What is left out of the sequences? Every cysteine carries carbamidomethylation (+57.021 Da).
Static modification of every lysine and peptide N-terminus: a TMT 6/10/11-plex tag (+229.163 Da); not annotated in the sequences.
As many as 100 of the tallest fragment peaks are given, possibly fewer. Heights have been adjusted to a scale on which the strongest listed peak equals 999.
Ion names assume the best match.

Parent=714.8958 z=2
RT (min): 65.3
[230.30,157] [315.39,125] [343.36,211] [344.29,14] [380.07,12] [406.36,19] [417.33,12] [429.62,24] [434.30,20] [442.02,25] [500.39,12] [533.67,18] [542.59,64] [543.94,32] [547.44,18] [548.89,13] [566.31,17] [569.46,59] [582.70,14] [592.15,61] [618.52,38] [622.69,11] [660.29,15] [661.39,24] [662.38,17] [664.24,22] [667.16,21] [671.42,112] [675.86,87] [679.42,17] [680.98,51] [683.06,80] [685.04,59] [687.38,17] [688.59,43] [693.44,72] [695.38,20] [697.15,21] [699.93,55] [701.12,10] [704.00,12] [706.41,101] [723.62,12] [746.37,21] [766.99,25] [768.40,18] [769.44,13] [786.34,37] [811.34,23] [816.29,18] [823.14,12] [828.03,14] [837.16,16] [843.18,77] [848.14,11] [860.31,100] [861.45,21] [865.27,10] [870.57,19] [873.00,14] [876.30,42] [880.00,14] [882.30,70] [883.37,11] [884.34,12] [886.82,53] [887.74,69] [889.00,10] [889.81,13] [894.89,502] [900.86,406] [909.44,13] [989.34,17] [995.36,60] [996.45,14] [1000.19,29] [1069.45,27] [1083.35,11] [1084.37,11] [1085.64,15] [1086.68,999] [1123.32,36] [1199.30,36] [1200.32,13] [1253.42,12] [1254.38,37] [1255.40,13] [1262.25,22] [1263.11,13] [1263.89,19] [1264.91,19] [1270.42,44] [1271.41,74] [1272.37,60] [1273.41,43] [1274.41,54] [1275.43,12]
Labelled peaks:
746.37	y(6)
860.31	y(7)
1086.68	y(9)
343.36	b(1)
683.06	b(4)
811.34	b(5)
882.30	b(6)
995.36	b(7)
1254.38	b(9)
1069.45	y(9)-17
315.39	a(1)
861.45	y(7) iso1
883.37	b(6) iso1
996.45	b(7) iso1
1255.40	b(9) iso1
Putative peptide: LPENQAIQMR 99%
Chemical formula: C58[13C]4H106N17[15N]O18S
Precursor mass error: +0.9 ppm
Intensity explained: 35%
Cleavages seen: 7 of 9

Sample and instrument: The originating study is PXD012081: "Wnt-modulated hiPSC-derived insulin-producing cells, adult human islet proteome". Material from Homo sapiens was analysed. Recorded for this sample: run type: fraction series; material: hiPSC-derived pancreatic endocrine cells and adult pancreatic islets (mixed in TMT pool); extract: basic pH reversed-phase peptide fraction. The proteins were cleaved with trypsin. MS2 spectra: CID, acquired on Orbitrap Fusion. Low-resolution MS/MS; allow 0.5 m/z on fragment masses.